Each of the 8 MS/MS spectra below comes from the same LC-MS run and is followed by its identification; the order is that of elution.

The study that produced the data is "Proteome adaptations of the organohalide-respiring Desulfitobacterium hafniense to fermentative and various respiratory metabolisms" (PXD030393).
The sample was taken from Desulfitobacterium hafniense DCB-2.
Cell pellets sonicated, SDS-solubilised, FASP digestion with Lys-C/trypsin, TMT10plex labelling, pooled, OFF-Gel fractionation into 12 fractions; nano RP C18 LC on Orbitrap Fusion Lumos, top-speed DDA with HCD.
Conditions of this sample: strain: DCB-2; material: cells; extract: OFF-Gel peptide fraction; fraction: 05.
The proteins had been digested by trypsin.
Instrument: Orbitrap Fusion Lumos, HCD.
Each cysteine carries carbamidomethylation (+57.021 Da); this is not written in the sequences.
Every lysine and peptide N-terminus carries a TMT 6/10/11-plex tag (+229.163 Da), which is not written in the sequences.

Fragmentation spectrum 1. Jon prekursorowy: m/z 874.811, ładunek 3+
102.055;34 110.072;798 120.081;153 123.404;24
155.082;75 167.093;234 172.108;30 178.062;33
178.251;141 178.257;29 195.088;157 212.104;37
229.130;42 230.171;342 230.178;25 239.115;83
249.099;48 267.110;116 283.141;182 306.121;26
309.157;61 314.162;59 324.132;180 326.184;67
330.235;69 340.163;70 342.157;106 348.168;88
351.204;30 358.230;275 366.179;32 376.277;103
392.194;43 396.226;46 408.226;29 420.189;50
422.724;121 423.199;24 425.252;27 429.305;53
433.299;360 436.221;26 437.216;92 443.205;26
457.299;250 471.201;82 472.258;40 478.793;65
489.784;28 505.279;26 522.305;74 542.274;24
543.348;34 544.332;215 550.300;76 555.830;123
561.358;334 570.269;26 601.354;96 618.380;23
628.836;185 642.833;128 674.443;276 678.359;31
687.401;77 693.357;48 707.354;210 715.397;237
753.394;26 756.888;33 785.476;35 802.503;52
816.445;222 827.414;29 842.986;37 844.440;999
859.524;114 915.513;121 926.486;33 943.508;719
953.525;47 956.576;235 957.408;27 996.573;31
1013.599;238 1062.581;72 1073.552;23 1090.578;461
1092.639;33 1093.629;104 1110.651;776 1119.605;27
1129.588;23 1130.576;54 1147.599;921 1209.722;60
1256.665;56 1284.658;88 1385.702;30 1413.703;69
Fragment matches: Imm-E 102.055 | Imm-H 110.072 | Imm-F 120.081 | int(PG) 155.082 | int(GH-CO) 167.093 | int(GH) 195.088 | int(GPG) 212.104 | cleaved tag 230.171 | int(HE-CO) 239.115 | int(HE-H2O) 249.099 | int(HE) 267.110 | int(PGQ) 283.141 | int(GHE-H2O) 306.121 | int(PGPG) 309.157 | int(GHE) 324.132 | a1+ 330.235 | int(GPGQ) 340.163 | int(FGH) 342.157 | int(HEV-H2O) 348.168 | int(VPGP) 351.204 | b1+ 358.230 | int(HEV) 366.179 | y1+ 376.277 | int(PGQL) 396.226 | int(GHEV) 423.199 | a2+ 429.305 | y2+ 433.299 | int(PGPGQ) 437.216 | b2+ 457.299 | int(FGHE) 471.201 | y7++ 478.793 | y3-H2O+ 543.348 | b3+ 544.332 | int(PGPGQL) 550.300 | y9++ 555.830 | y3+ 561.358 | b4+ 601.354 | b10++ 642.833 | y4+ 674.443 | a5+ 687.401 | b11++ 707.354 | b5+ 715.397 | b12++ 756.888 | y5-NH3+ 785.476 | y5+ 802.503 | a6+ 816.445 | b6-NH3+ 827.414 | b6+ 844.440 | y6+ 859.524 | a7+ 915.513 | b7-NH3+ 926.486 | b7+ 943.508 | y7+ 956.576 | y8-NH3+ 996.573 | y8+ 1013.599 | a8+ 1062.581 | b8-NH3+ 1073.552 | b8+ 1090.578 | y9-NH3+ 1093.629 | y9+ 1110.651 | a9+ 1119.605 | b9-H2O+ 1129.588 | b9-NH3+ 1130.576 | b9+ 1147.599 | y10+ 1209.722 | a10+ 1256.665 | b10+ 1284.658 | a11+ 1385.702 | b11+ 1413.703
Match: QVSGNEVFGHEVPGPGQLQGK
Certainty: 99%
Taxon: Desulfitobacterium hafniense

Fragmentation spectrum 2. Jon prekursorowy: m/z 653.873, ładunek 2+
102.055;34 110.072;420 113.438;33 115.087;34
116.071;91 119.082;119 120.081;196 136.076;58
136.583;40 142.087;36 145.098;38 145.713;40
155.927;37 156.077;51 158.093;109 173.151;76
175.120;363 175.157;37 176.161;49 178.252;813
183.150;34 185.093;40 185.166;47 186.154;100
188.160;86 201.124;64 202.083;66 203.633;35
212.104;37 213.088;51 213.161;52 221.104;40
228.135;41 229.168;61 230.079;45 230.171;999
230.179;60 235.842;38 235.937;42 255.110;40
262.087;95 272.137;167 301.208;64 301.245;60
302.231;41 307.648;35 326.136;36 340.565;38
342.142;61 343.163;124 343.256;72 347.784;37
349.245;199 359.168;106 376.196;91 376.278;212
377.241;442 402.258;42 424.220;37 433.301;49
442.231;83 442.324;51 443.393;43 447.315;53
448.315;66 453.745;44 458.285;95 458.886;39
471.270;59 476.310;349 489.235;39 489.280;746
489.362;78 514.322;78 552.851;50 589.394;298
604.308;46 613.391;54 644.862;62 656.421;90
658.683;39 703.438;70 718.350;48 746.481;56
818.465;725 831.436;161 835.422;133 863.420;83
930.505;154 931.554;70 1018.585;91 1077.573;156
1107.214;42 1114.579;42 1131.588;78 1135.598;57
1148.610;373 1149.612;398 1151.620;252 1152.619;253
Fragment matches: Imm-F 120.081 | y1-NH3+ 158.093 | y1+ 175.120 | cleaved tag 230.171 | y2-NH3+ 272.137 | int(IND) 343.163 | a1+ 349.245 | y3-NH3+ 359.168 | y3+ 376.196 | b1+ 377.241 | int(VIND) 442.231 | a2+ 448.315 | y4-H2O+ 471.270 | b2+ 476.310 | y4+ 489.280 | b3+ 589.394 | y5+ 604.308 | prec-H2O++ 644.862 | b4+ 703.438 | y6+ 718.350 | b5+ 818.465 | y7+ 831.436 | y8+ 930.505 | b6+ 931.554 | b7+ 1018.585
Match: FVINDISNR
Certainty: 99%
Taxon: Desulfitobacterium hafniense

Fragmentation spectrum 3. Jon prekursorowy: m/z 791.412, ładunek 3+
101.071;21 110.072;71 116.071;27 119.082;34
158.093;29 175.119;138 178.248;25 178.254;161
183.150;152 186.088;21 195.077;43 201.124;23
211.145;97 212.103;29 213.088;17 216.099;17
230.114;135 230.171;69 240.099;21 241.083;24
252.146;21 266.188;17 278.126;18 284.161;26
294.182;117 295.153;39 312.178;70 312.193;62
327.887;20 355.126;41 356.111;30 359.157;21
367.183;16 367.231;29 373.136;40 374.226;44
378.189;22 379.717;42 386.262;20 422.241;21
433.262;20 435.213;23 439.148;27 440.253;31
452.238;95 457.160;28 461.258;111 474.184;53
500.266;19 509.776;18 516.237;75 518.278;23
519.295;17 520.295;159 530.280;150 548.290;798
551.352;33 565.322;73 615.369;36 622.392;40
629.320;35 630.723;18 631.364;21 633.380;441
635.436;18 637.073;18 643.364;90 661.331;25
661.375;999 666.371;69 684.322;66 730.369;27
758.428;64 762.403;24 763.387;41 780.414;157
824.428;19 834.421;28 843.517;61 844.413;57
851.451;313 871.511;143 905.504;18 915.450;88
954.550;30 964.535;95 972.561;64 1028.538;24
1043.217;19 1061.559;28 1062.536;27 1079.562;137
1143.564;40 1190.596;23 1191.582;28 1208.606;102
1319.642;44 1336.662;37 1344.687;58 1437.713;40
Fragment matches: Imm-Q 101.071 | Imm-H 110.072 | y1-NH3+ 158.093 | y1+ 175.119 | int(IP-CO) 183.150 | int(AN) 186.088 | int(SI) 201.124 | int(IP) 211.145 | int(NT) 216.099 | y3++ 230.114 | cleaved tag 230.171 | int(PLT-H2O) 294.182 | y2-NH3+ 295.153 | y2+ 312.178 | int(PLT) 312.193 | int(QED-H2O) 355.126 | int(TQE) 359.157 | int(QED) 373.136 | b2+ 374.226 | a3+ 433.262 | int(PLTQ) 440.253 | y4-CH4SO+ 452.238 | b3+ 461.258 | int(TQED) 474.184 | y4+ 516.237 | a4+ 520.295 | b4-H2O+ 530.280 | b4+ 548.290 | y5-CH4SO+ 565.322 | y5+ 629.320 | a5+ 633.380 | b5-H2O+ 643.364 | b5+ 661.375 | y6-CH4SO+ 666.371 | int(PLTQED) 684.322 | y6+ 730.369 | b6+ 758.428 | y7-CH4SO+ 780.414 | a7+ 843.517 | y7+ 844.413 | y8-CH4SO+ 851.451 | b7+ 871.511 | y8+ 915.450 | b8-H2O+ 954.550 | y9-CH4SO+ 964.535 | b8+ 972.561 | y9+ 1028.538 | y10-CH4SO+ 1079.562 | y10+ 1143.564 | y11-CH4SO+ 1208.606 | y12-CH4SO+ 1336.662 | b11+ 1344.687 | y13-CH4SO+ 1437.713
Match: GSSSIPLTQEDIANTLGM(+15.99)HR
Certainty: 99%
Taxon: Desulfitobacterium hafniense

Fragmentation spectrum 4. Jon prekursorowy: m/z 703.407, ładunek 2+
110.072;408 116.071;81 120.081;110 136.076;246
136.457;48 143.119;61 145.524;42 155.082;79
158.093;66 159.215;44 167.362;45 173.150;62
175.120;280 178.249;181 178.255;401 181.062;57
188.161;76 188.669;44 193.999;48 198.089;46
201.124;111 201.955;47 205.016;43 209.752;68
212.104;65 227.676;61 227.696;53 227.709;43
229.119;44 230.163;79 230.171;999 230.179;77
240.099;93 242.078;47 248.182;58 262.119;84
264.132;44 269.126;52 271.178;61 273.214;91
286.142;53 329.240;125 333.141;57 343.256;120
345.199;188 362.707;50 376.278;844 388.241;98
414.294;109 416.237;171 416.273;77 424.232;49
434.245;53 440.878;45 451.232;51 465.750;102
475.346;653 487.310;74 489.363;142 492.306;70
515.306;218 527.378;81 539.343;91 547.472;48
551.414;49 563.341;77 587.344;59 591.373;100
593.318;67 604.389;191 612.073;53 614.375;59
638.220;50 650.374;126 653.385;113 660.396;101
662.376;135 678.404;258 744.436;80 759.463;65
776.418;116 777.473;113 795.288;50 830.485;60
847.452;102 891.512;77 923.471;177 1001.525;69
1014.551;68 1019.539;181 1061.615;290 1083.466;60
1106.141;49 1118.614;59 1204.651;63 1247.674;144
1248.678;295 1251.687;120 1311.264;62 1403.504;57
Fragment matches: Imm-F 120.081 | y1-NH3+ 158.093 | y1+ 175.120 | cleaved tag 230.171 | y2-NH3+ 271.178 | b1+ 345.199 | a2+ 388.241 | b2+ 416.237 | a3+ 487.310 | b3+ 515.306 | b4+ 662.376 | y7+ 744.436 | b5+ 776.418 | b6+ 847.452 | y8+ 891.512 | b8-H2O+ 1001.525 | b8+ 1019.539 | y10+ 1061.615 | b9+ 1118.614
Match: DAVFNATAVIR
Certainty: 99%
Taxon: Desulfitobacterium hafniense

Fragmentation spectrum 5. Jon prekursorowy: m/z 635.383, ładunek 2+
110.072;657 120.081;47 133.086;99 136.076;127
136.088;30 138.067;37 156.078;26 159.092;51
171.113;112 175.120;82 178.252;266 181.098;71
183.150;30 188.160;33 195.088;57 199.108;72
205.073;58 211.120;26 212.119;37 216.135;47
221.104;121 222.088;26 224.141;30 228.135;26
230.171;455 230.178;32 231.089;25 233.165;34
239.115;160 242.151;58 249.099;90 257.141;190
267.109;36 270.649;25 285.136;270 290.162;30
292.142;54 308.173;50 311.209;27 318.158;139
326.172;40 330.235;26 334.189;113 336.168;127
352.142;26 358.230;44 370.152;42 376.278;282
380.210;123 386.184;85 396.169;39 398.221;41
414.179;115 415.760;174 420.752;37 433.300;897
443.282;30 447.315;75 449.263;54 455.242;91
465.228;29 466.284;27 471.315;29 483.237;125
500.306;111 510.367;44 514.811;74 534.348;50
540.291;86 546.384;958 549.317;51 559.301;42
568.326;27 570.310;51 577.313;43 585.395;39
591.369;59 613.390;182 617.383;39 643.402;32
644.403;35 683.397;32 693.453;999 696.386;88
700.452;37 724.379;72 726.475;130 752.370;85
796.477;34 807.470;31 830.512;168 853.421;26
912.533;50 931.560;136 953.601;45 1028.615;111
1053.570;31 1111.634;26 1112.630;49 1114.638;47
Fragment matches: Imm-W 159.092 | y1+ 175.120 | cleaved tag 230.171 | a1+ 330.235 | b1+ 358.230 | b3+ 570.310 | b4+ 683.397 | y5+ 700.452 | b5+ 796.477 | y7+ 912.533
Match: QPDIIWIR
Certainty: 90%
Taxon: Desulfitobacterium hafniense

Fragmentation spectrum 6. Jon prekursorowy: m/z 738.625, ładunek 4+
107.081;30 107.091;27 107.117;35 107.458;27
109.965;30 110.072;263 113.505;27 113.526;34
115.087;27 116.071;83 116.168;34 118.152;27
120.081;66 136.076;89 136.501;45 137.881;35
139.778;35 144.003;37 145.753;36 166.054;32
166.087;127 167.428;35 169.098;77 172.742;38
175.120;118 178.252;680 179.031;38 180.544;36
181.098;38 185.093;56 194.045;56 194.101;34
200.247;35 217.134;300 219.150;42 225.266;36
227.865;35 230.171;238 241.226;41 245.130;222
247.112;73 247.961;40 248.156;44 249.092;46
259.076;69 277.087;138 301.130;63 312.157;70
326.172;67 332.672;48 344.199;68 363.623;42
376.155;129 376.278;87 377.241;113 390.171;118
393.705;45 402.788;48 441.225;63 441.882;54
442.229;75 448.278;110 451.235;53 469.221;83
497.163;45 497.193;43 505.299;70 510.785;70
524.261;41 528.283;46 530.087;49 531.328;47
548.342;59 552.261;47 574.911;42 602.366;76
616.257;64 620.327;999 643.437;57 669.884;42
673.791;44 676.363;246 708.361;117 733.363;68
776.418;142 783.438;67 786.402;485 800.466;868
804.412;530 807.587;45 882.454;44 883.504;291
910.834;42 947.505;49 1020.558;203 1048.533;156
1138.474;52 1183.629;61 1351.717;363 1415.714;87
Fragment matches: Imm-H 110.072 | Imm-F 120.081 | Imm-Y 136.076 | y1+ 175.120 | cleaved tag 230.171 | int(PFV) 344.199 | int(VM(+15.99)E) 376.155 | b1+ 377.241 | int(M(+15.99)EL) 390.171 | b2+ 448.278 | int(PAYH) 469.221 | b3+ 505.299 | int(PSPFV) 528.283 | y5+ 531.328 | y6+ 602.366 | int(PAYHM(+15.99)) 616.257 | b4+ 620.327 | y13-CH4SO++ 676.363 | y13++ 708.361 | int(PFVM(+15.99)EL) 733.363 | a6+ 776.418 | y8-NH3+ 783.438 | b6-H2O+ 786.402 | y8+ 800.466 | b6+ 804.412 | y9-CH4SO+ 883.504 | y9+ 947.505 | y10-CH4SO+ 1020.558 | b8+ 1048.533 | y11-CH4SO+ 1183.629 | y13-CH4SO+ 1351.717 | y13+ 1415.714
Match: FAGDPSPFVM(+15.99)ELPAYHM(+15.99)PTAGSVLR
Certainty: 99%
Taxon: Desulfitobacterium hafniense

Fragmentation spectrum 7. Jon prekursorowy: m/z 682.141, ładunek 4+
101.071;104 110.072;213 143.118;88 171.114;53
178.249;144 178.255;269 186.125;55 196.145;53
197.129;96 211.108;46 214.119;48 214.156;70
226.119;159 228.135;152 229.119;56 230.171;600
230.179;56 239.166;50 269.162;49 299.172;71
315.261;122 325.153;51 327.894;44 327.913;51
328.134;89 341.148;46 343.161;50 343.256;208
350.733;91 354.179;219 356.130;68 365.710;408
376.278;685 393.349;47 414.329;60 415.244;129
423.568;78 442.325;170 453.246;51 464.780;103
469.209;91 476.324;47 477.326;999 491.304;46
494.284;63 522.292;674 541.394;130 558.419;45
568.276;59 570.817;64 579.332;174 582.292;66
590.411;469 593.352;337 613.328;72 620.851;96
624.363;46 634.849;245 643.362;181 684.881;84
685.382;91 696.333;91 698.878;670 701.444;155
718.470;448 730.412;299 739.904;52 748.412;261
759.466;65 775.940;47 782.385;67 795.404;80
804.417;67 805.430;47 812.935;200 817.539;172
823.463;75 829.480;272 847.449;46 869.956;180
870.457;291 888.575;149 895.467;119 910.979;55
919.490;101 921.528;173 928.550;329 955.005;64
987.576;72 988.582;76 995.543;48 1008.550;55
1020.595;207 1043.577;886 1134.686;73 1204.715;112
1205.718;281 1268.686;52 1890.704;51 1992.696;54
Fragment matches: Imm-Q 101.071 | Imm-H 110.072 | int(VA-CO) 143.118 | int(VA) 171.114 | int(NV-CO) 186.125 | int(VE-H2O) 211.108 | int(NV) 214.119 | int(PQ) 226.119 | int(QV) 228.135 | int(VE) 229.119 | cleaved tag 230.171 | y2++ 239.166 | int(AVQ) 299.172 | int(VEN-H2O) 325.153 | int(DPQ) 341.148 | int(VEN) 343.161 | y4-H2O++ 350.733 | int(PQQ) 354.179 | b4++ 365.710 | y1+ 376.278 | b5++ 415.244 | int(PQQV) 453.246 | b6++ 464.780 | int(DPQQ) 469.209 | y2+ 477.326 | b2+ 494.284 | b7++ 522.292 | b8++ 570.817 | int(PQQVE) 582.292 | y3+ 590.411 | b3+ 593.352 | b9++ 634.849 | int(PQQVEN) 696.333 | b10++ 698.878 | y4-NH3+ 701.444 | y4+ 718.470 | b4+ 730.412 | b11-NH3++ 739.904 | b11++ 748.412 | b12-NH3++ 804.417 | b12++ 812.935 | y5+ 817.539 | b5+ 829.480 | b13++ 869.956 | b13++ M+1 870.457 | y6+ 888.575 | b14-NH3++ 910.979 | b14++ 919.490 | b6+ 928.550 | b15++ 955.005 | b16-H2O++ 995.543 | b7+ 1043.577 | b9+ 1268.686
Match: YTVHVVDPQQVENVAVQITK
Certainty: 99%
Taxon: Desulfitobacterium hafniense

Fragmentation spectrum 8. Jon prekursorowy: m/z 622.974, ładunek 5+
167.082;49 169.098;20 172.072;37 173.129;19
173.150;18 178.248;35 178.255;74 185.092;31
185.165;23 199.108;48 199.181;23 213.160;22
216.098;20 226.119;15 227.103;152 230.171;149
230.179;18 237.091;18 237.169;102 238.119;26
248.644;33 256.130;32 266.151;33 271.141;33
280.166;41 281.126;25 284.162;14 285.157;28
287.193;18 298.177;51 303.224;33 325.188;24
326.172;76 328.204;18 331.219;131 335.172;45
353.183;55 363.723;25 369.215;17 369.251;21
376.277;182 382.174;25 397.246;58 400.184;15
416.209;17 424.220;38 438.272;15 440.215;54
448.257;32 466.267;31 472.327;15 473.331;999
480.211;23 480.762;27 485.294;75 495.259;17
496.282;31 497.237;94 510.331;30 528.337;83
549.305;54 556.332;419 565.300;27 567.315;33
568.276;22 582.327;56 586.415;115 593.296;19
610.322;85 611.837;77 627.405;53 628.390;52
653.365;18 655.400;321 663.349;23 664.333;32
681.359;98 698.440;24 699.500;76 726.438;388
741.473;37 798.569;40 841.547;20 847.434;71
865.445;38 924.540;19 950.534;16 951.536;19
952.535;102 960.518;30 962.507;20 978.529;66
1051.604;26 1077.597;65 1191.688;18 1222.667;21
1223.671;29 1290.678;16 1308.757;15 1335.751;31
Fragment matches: int(PS-H2O) 167.082 | int(AP) 169.098 | int(NG) 172.072 | int(PS) 185.092 | int(LV-CO) 185.165 | int(PE-CO) 199.108 | int(LV) 213.160 | int(TN) 216.098 | int(PGA) 226.119 | int(PE) 227.103 | cleaved tag 230.171 | y2++ 237.169 | int(PAS-H2O) 238.119 | int(PAS) 256.130 | int(PPA) 266.151 | int(VNG) 271.141 | int(PSL-H2O) 280.166 | int(NGL) 285.157 | int(PSL) 298.177 | a1+ 303.224 | int(PGAV) 325.188 | int(PEV) 326.172 | b1+ 331.219 | int(PPAS) 353.183 | int(PASI) 369.215 | y1+ 376.277 | int(PSLV) 397.246 | int(EVNG) 400.184 | int(PEVN) 440.215 | int(PPASI) 466.267 | y2+ 473.331 | b3+ 485.294 | int(PEVNG) 497.237 | int(PSLVI) 510.331 | a4+ 528.337 | b4+ 556.332 | int(PPASIT) 567.315 | y3+ 586.415 | int(PEVNGL) 610.322 | a5+ 627.405 | b5+ 655.400 | a6+ 698.440 | y4+ 699.500 | b6+ 726.438 | y5+ 798.569 | a8+ 924.540 | b8+ 952.535 | b9+ 1051.604 | b11+ 1222.667 | b11+ M+1 1223.671 | b12+ 1335.751
Match: TPGAVAPEVNGLPPASITNPSLVIIPK
Certainty: 99%
Taxon: Desulfitobacterium hafniense